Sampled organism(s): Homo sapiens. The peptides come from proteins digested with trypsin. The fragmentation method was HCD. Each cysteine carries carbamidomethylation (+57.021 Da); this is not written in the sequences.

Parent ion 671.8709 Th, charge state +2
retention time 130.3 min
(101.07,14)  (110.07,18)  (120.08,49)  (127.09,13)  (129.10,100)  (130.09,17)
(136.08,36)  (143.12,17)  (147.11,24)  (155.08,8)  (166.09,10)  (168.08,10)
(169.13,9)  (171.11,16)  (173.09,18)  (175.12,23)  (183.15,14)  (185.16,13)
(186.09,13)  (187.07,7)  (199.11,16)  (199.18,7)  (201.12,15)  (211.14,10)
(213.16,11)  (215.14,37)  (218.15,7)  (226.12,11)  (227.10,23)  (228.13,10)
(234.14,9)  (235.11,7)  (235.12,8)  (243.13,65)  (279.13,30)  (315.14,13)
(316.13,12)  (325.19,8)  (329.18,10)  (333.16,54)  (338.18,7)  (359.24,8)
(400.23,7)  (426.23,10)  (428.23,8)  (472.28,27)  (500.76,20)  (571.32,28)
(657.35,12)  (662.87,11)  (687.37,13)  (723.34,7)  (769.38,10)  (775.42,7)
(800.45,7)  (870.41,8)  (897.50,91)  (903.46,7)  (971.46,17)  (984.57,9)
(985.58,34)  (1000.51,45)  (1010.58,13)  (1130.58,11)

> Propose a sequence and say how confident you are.
* QGFLPLNTPVEK	99%

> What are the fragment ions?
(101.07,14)[a(1)]  (110.07,18)[?]  (120.08,49)[F immonium]  (127.09,13)[?]  (129.10,100)[y(1)-H2O]  (130.09,17)[y(1)-NH3]
(136.08,36)[?]  (143.12,17)[?]  (147.11,24)[y(1)]  (155.08,8)[?]  (166.09,10)[?]  (168.08,10)[b(2)-H2O]
(169.13,9)[?]  (171.11,16)[?]  (173.09,18)[?]  (175.12,23)[?]  (183.15,14)[?]  (185.16,13)[?]
(186.09,13)[b(2)]  (187.07,7)[?]  (199.11,16)[?]  (199.18,7)[?]  (201.12,15)[?]  (211.14,10)[?]
(213.16,11)[?]  (215.14,37)[?]  (218.15,7)[?]  (226.12,11)[?]  (227.10,23)[?]  (228.13,10)[?]
(234.14,9)[?]  (235.11,7)[?]  (235.12,8)[?]  (243.13,65)[?]  (279.13,30)[?]  (315.14,13)[b(3)-H2O]
(316.13,12)[b(3)-NH3]  (325.19,8)[internal PLN]  (329.18,10)[internal LNT]  (333.16,54)[b(3)]  (338.18,7)[?]  (359.24,8)[?]
(400.23,7)[?]  (426.23,10)[internal PLNT]  (428.23,8)[b(4)-H2O]  (472.28,27)[y(4)]  (500.76,20)[?]  (571.32,28)[?]
(657.35,12)[?]  (662.87,11)[prec-H2O 2+]  (687.37,13)[y(6)]  (723.34,7)[?]  (769.38,10)[?]  (775.42,7)[?]
(800.45,7)[y(7)]  (870.41,8)[?]  (897.50,91)[y(8)]  (903.46,7)[?]  (971.46,17)[?]  (984.57,9)[?]
(985.58,34)[?]  (1000.51,45)[?]  (1010.58,13)[y(9)]  (1130.58,11)[?]